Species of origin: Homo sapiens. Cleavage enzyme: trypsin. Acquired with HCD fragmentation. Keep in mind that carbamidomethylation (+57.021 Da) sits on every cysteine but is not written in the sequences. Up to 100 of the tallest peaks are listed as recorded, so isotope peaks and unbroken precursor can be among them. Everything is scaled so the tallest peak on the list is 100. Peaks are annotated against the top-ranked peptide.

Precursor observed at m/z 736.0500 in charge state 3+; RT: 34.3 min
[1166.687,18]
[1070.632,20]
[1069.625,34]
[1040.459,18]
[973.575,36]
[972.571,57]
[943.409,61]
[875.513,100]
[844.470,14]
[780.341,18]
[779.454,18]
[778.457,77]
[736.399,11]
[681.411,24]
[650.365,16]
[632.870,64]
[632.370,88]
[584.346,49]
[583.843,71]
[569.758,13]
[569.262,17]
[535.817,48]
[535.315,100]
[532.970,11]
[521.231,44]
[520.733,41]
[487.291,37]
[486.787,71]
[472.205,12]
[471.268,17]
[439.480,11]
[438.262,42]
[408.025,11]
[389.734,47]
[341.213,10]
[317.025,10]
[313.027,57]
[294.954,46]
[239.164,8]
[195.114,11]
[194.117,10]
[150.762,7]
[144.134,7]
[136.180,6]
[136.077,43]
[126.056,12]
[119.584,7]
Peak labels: no ion series assigned
Best match: [+43.0058]-RRRDCRPPPPPPPPAGPSR
Posterior probability: 60%
Measured neutral mass: 2205.128 Da